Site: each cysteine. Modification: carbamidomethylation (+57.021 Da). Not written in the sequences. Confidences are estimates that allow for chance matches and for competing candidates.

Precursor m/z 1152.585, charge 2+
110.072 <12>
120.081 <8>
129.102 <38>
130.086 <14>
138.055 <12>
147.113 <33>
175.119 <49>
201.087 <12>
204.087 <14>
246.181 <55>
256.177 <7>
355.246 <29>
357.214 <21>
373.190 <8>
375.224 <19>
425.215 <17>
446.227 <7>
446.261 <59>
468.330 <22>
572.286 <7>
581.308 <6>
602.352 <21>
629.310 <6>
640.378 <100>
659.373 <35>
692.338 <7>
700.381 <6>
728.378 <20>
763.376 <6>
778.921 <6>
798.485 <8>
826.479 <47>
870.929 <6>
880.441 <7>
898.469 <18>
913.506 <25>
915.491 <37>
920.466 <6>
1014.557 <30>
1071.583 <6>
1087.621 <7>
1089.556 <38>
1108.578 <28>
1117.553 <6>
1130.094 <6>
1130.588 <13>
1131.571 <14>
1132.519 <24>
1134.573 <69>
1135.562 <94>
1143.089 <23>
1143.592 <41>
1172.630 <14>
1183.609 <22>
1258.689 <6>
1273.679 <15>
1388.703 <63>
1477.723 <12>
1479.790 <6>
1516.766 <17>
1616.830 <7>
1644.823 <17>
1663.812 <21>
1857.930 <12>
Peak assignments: 147.113 [y1], 246.181 [y2], 375.224 [y3], 446.261 [y4], 602.352 [y6], 659.373 [y7], 915.491 [y9], 1131.571 [y11], 1477.723 [y15], 1663.812 [y17], 256.177 [b2], 355.246 [b3], 468.330 [b4], 640.378 [b6], 826.479 [b8], 913.506 [b9], 1014.557 [b10], 1071.583 [b11], 1172.630 [b12], 1273.679 [b13], 1388.703 [b14], 1516.766 [b15], 1644.823 [b16], 1857.930 [b19], 129.102 [y1-H2O], 130.086 [y1-NH3], 357.214 [y3-H2O], 898.469 [y9-NH3], 870.929 [b18-H2O²⁺], 920.466 [b19-H2O²⁺], 798.485 [a8], 1616.830 [a16], 1143.089 [precursor-H2O²⁺], 1143.592 [precursor-NH3²⁺], 201.087 [internal AE]
Putative peptide: RVVLGDSVSTGTTDQQGGVAEVK isolated at M+1 [90%]
Monoisotopic mass: 2302.1765 Da | Intensity explained: 64% | Species: Homo sapiens | Order not fixed by the main ion series: R1-V2, G5-D6, S7-V8, G18-V19

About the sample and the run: This sample is of Homo sapiens origin. Sample conditions: material: kidney tissue; method: LC-MS/MS, Q Exactive HF. Digestion: trypsin. How were the ions fragmented? By HCD.